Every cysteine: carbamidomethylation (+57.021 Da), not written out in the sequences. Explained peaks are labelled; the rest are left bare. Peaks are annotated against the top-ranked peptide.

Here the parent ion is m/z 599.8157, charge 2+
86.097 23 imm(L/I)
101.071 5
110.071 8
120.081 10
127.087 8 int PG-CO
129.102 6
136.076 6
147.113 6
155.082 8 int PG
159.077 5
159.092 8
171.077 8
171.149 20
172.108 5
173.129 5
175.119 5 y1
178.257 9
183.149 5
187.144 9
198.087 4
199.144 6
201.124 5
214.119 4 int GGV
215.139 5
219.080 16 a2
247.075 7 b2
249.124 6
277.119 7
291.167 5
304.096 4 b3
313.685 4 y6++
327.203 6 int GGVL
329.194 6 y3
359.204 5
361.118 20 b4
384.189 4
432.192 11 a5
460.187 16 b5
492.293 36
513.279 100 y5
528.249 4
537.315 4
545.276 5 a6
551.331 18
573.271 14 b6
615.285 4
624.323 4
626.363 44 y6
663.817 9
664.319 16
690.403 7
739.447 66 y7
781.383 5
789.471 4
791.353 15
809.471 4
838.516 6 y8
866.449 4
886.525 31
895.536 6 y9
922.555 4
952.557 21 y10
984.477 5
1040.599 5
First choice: DMGGVLIPSPGR (prob. 99%)
Molecular formula: C51H87N15O16S
Error: -0.6 ppm
Cleavages seen: 8 of 11
From protein: Acyl-CoA dehydrogenase family member 10 (ACAD10, Q6JQN1)
Protein positions: 48-59
Protein's organism: Homo sapiens
Neutral mass: 1197.617 Da
Termini: one end was not made by the enzyme
Stretches of unproven order: D1-M2, P8-S9, P10-G11

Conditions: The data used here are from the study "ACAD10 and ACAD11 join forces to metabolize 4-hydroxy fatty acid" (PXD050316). The specimen is from Homo sapiens. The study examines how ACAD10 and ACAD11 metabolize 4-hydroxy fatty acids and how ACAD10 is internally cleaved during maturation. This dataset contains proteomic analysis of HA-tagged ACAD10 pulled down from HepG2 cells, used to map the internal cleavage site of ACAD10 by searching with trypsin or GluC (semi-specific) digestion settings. Recorded for this sample: material: cell lysate affinity pull-down; extract: anti-HA pull-down. Digestion enzyme: trypsin. Instrument = Orbitrap Fusion Lumos; fragmentation = HCD.